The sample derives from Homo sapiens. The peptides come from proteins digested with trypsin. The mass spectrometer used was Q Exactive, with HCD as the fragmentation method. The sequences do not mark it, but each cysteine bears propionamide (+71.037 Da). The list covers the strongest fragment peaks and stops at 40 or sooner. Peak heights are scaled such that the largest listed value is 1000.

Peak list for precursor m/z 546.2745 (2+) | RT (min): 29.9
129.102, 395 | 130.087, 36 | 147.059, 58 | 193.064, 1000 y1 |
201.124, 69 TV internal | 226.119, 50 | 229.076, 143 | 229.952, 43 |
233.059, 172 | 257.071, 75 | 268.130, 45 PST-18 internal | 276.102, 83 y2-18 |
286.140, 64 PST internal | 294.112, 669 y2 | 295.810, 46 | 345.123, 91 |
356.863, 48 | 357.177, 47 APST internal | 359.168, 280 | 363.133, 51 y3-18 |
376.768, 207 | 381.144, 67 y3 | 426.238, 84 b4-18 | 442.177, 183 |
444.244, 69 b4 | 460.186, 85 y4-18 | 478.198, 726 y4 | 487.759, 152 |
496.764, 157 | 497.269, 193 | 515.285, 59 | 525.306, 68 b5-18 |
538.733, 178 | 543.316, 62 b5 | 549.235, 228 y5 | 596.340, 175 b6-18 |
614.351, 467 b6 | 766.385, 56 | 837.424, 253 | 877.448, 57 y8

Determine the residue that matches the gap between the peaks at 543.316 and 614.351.
The residue mass of alanine (A) is 71.037, which matches the gap of 71.035.

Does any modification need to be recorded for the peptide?
None to report.

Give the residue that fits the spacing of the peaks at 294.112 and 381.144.
Delta = 87.032; match: serine (S) (residue mass 87.032).

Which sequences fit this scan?
  VDKTVAPSTC, 0.99

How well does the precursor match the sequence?
m/z (calc) = 546.2737; error = +1.5 ppm.

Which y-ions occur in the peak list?
y1, y2, y3, y4, y5 and y8.

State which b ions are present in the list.
b4, b5 and b6.

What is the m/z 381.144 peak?
The ion y3 gives the peak at m/z 381.144; it corresponds to the last 3 residues (STC), charge 1+.